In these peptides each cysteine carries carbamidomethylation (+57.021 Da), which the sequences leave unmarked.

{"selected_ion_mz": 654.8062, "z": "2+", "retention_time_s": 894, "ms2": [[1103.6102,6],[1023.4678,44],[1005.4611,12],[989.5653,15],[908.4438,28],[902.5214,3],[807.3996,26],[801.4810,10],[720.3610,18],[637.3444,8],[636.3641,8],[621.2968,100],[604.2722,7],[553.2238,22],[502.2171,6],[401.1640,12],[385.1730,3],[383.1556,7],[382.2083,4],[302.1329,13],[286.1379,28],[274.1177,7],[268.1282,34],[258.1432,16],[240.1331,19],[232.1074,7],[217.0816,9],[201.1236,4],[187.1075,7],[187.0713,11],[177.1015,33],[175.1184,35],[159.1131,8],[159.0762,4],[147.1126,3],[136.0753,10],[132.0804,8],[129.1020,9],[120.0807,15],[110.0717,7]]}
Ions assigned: y1 +R at 175.1184, y5 at 621.2968, y6 +V at 720.3610, y7 +S at 807.3996, y8 +T at 908.4438, y9 +D at 1023.4678, b2 +[Acetyl]-GS at 187.0713, b3 +V at 286.1379, b4 +D at 401.1640, b5 +T at 502.2171, y5-17 at 604.2722, y9-18 at 1005.4611, b3-18 at 268.1282, b4-18 at 383.1556, a2 at 159.0762, a3 at 258.1432, int(SV-28) at 159.1131, int(SV) at 187.1075, int(DT) at 217.0816, int(SVD) at 302.1329, F immonium at 120.0807
Peptide: [Acetyl]-GSVDTSVPSFDR (99%)
Modified residues: acetylation on the N-terminus | Error: -1.2 ppm | Taxon: Dictyostelium discoideum | Neutral mass: 1307.598 Da

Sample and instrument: Organisms in this study: Dictyostelium discoideum and Salmonella enterica subsp. enterica serovar Typhimurium str. 14028S. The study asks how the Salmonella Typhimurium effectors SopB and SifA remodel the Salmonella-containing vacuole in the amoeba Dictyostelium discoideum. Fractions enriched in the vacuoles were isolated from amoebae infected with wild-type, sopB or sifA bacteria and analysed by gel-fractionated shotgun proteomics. Sample details: fraction: gel slice 2. For digestion, trypsin was used. The instrument in this experiment was Q Exactive; ions were fragmented by HCD.